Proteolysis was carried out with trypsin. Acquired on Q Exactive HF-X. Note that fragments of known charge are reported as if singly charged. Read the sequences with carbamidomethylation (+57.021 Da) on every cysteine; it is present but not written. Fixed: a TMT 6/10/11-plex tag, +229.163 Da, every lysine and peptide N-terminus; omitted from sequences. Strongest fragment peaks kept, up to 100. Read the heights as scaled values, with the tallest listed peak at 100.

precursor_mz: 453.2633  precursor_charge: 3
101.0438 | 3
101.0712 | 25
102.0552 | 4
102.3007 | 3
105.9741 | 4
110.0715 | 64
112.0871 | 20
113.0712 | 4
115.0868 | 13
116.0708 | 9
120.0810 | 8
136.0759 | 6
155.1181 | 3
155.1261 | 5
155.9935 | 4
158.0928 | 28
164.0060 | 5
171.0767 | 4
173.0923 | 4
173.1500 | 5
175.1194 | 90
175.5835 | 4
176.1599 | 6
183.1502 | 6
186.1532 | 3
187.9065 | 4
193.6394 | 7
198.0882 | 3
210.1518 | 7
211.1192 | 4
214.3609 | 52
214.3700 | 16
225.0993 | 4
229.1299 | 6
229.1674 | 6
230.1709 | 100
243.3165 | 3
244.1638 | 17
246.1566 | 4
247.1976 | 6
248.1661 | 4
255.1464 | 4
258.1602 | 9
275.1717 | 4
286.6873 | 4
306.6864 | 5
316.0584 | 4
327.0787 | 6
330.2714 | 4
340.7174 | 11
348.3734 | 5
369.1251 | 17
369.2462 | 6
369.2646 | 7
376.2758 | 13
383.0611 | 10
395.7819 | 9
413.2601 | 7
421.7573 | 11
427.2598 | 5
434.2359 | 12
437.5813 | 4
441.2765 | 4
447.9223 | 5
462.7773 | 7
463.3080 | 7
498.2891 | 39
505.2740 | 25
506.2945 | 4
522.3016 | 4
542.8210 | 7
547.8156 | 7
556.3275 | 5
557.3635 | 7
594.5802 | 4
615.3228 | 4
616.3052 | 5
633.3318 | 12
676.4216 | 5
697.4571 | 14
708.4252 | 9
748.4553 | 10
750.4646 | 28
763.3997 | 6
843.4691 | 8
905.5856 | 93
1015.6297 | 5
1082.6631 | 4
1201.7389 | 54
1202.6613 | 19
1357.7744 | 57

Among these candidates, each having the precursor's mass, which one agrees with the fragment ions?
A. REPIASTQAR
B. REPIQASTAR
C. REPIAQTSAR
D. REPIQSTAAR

Best fit: B
For the b and y ions, the match counts are 7 for A, 12 for B, 9 for C and 9 for D.

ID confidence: 99%
Peak labels:
  101.07 Q immonium
  102.06 E immonium
  112.09 R-NH3 immonium
  158.09 y1-NH3
  175.12 y1
  193.64 b1²⁺
  229.13 y2-NH3
  230.17 cleaved tag
  246.16 y2
  258.16 b2²⁺
  306.69 b3²⁺
  427.26 b5²⁺
  434.24 y4
  462.78 b6²⁺
  498.29 b2-NH3
  505.27 y5
  506.29 b7²⁺
  547.82 b8-H2O²⁺
  615.32 y6-H2O
  616.31 y6-NH3
  633.33 y6
  708.43 b4-NH3
  843.47 y8
  1357.77 precursor